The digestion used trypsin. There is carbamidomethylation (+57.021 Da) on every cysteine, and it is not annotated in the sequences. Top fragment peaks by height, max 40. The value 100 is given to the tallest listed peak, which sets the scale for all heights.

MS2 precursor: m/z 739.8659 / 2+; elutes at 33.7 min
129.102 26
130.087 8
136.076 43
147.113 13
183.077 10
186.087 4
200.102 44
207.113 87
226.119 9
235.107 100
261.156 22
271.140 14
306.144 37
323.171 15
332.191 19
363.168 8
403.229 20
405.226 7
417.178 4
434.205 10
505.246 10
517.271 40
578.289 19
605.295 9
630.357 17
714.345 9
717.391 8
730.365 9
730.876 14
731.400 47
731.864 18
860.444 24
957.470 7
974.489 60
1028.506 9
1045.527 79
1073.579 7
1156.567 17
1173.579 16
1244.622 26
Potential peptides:
1. AYAQANETINAANK (confidence 99%)
Modifications: none
Formula: C62H99N19O23
Share of listed intensity explained: 88%
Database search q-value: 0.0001
Order not shown by the fragments: A1-Y2
Peak labels: y1-H2O+ = 129.10 | y1-NH3+ = 130.09 | imm Y = 136.08 | y1+ = 147.11 | AN internal = 186.09 | AQ internal = 200.10 | a2+ = 207.11 | b2+ = 235.11 | y2+ = 261.16 | AQA internal = 271.14 | b3+ = 306.14 | y3+ = 332.19 | YAQ internal = 363.17 | y4+ = 403.23 | b4-NH3+ = 417.18 | b4+ = 434.21 | b5+ = 505.25 | y5+ = 517.27 | y11-H2O++ = 578.29 | y6+ = 630.36 | y7+ = 731.40 | y8+ = 860.44 | y9-NH3+ = 957.47 | y9+ = 974.49 | y10-NH3+ = 1028.51 | y10+ = 1045.53 | y11-NH3+ = 1156.57 | y11+ = 1173.58 | y12+ = 1244.62